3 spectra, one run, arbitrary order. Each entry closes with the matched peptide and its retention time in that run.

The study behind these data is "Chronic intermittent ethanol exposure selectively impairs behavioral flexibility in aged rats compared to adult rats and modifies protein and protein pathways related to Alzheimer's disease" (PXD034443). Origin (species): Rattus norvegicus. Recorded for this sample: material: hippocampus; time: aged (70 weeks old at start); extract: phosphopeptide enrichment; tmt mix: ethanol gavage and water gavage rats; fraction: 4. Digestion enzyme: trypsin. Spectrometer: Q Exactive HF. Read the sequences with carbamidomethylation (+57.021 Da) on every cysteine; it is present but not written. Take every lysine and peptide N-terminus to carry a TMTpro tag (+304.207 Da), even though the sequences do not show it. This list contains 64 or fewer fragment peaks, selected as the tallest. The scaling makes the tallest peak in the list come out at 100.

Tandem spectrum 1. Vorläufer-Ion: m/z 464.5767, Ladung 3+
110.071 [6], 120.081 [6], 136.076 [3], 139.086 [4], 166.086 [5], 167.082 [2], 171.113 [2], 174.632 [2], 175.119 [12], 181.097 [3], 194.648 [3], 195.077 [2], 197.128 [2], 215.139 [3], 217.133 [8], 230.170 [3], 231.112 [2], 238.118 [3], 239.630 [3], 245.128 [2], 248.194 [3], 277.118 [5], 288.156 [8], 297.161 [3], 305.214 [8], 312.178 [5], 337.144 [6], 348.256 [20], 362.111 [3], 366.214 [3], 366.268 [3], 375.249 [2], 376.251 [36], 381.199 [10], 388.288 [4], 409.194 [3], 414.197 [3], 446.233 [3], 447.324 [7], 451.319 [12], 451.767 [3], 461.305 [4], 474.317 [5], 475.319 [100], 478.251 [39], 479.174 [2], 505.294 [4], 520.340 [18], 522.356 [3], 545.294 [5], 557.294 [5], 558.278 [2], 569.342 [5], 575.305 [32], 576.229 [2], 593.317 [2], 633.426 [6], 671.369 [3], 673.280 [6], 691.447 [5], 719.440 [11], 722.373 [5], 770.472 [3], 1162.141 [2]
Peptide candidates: {"AVPFPPS(ph)HR": "secure, 99%"}
Peak annotations:
110.071,imm. H
120.081,imm. F
175.119,y1
197.128,int. VP
217.133,int. PF-CO
239.630,y4-H3PO4++
245.128,int. PF
288.156,y5-H3PO4++
305.214,intact tag
312.178,y2
337.144,y5++
348.256,a1
362.111,int. PPS(ph)
376.251,b1
381.199,y3-H3PO4
447.324,a2
475.319,b2
478.251,y4-H3PO4
479.174,y3
575.305,y5-H3PO4
576.229,y4
673.280,y5
691.447,a4
719.440,b4
722.373,y6-H3PO4
tR = 63.9 min

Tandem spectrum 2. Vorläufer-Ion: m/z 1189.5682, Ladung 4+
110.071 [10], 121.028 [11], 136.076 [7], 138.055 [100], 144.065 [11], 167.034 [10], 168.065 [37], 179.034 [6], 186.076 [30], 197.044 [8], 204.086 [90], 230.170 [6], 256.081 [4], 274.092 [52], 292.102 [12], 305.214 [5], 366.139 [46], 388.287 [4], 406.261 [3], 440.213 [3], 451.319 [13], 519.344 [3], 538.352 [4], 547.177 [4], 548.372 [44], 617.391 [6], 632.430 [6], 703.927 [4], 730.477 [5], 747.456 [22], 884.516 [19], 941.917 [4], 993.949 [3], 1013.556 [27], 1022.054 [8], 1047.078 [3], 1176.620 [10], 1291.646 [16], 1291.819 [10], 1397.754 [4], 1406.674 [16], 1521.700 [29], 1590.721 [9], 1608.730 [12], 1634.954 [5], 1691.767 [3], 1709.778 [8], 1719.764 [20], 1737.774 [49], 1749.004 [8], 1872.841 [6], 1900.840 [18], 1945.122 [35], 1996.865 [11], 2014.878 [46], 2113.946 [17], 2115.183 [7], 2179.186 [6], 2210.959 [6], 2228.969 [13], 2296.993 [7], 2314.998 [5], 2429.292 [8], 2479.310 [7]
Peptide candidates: {"TLLDHEYDDDSEYNVDSYSM(ox)PVNEVDKELS(ph)PK": "secure, 99%"}
Peak annotations:
110.071,imm. H
136.076,imm. Y
305.214,intact tag
406.261,b1
440.213,int. PVNE
451.319,y1
519.344,b2
548.372,y2
617.391,y3-H3PO4
632.430,b3
703.927,y7-H3PO4++
730.477,y4-H3PO4
747.456,b4
884.516,b5
941.917,b13-H2O++
1013.556,b6
1022.054,y12++
1176.620,b7
1291.646,b8
1291.819,y6-H3PO4
1406.674,b9
1521.700,b10
1590.721,b11-H2O
1608.730,b11
1634.954,y9-H3PO4
1709.778,a12
1719.764,b12-H2O
1737.774,b12
1749.004,y10-H3PO4
1872.841,a13
1900.840,b13
1945.122,y12-H3PO4
1996.865,b14-H2O
2014.878,b14
2113.946,b15
2179.186,y14-H3PO4
2210.959,b16-H2O
2228.969,b16
2429.292,y16-H3PO4
tR = 99.8 min

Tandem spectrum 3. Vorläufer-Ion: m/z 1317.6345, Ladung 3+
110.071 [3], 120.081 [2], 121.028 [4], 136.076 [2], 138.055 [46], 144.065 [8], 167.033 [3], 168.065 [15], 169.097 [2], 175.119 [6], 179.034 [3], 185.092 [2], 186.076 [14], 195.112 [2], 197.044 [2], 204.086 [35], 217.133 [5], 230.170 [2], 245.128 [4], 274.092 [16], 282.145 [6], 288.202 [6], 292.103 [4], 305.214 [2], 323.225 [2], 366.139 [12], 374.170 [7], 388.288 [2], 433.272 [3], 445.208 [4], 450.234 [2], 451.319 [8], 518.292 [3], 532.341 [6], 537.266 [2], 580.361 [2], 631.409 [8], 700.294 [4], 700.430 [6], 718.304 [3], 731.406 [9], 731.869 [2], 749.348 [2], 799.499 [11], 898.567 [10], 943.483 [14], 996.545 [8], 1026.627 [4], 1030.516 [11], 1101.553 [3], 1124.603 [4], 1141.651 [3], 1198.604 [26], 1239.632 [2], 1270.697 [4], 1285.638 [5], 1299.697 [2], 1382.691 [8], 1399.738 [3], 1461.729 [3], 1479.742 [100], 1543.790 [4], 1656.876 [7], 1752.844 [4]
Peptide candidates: {"QVVS(ph)VVQDEESGLPFEAGSEPPSPASPDNVTELR": "secure, 99%"}
Peak annotations:
120.081,imm. F
169.097,int. PA
175.119,y1
185.092,int. PS
195.112,int. PP
217.133,int. PF-CO
245.128,int. PF
282.145,int. PPS
288.202,y2
305.214,intact tag
374.170,int. PFE
433.272,b1
445.208,int. PFEA
450.234,int. PPSPA
518.292,y4
532.341,b2
537.266,int. PPSPAS
631.409,b3
700.430,b4-H3PO4
731.406,y6
731.869,y14-NH3++
799.499,b5-H3PO4
898.567,b6-H3PO4
943.483,y8
996.545,b6
1026.627,b7-H3PO4
1030.516,y9
1101.553,y10
1124.603,b7
1141.651,b8-H3PO4
1198.604,y11
1239.632,b8
1270.697,b9-H3PO4
1285.638,y12
1382.691,y13
1399.738,b10-H3PO4
1461.729,y14-H2O
1479.742,y14
1543.790,b12-H3PO4
1656.876,b13-H3PO4
1752.844,y17
tR = 113.9 min